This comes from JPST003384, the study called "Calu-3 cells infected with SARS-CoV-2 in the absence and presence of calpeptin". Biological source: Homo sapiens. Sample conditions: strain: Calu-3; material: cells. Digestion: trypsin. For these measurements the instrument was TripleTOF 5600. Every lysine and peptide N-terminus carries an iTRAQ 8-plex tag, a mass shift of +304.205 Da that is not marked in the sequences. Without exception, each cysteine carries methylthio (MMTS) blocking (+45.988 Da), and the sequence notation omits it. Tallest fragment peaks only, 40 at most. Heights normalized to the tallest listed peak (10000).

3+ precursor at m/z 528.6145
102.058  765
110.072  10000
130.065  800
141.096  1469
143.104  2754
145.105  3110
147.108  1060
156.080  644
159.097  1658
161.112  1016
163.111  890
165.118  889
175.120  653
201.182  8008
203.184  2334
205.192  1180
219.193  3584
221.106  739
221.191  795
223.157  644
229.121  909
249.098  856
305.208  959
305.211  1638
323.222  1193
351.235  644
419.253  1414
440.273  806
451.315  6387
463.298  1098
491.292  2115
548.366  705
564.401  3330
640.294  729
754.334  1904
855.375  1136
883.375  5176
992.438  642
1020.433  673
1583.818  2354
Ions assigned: 451.315: y1, 564.401: y2, 351.235: y3²⁺, 491.292: b1, 640.294: b2, 754.334: b3, 883.375: b4, 1020.433: b5, 463.298: a1, 855.375: a4, 992.438: a5, 1583.818: p, 110.072: imm H, 305.211: whole tag
Putative peptide: WCNEHLK, 0.99
Monoisotopic mass: 1582.8210 Da; Precursor neutral mass: 1582.822 Da; Order taken from the database: none